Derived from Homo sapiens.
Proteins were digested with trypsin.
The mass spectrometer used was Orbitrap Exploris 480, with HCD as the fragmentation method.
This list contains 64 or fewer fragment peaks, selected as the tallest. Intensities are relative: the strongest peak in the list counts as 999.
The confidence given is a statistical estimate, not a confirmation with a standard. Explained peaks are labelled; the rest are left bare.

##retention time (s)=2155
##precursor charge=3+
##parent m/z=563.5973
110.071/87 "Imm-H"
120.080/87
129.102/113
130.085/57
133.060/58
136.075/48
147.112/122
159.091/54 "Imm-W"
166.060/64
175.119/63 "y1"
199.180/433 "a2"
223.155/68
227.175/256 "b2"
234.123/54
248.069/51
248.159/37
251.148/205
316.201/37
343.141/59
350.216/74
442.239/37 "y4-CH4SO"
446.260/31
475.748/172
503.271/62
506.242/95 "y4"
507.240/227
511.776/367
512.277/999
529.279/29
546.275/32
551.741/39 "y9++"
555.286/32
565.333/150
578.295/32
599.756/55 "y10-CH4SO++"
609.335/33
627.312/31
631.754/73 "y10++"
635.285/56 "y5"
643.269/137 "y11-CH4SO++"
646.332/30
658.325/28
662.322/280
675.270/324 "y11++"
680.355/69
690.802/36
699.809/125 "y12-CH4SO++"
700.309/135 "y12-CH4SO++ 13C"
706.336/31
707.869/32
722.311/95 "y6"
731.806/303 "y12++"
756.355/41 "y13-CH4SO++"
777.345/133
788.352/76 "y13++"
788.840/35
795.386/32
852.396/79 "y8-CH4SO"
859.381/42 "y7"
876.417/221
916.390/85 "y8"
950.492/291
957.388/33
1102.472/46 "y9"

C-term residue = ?
R = arginine.

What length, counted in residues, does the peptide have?
The peptide has 14 residues.

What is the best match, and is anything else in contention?
LLISC(cam)WGHSEPSM(ox)R (very high, 99%)

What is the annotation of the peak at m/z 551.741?
Peak m/z 551.741 -> y9++: the last 9 residues (WGHSEPSMR), charge 2+.

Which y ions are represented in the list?
y1, y4, y5, y6, y7, y8, y9, y10, y11, y12 and y13.

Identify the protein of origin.
5'-3' exonuclease PLD3 (PLD3, Q8IV08), residues 362 to 375.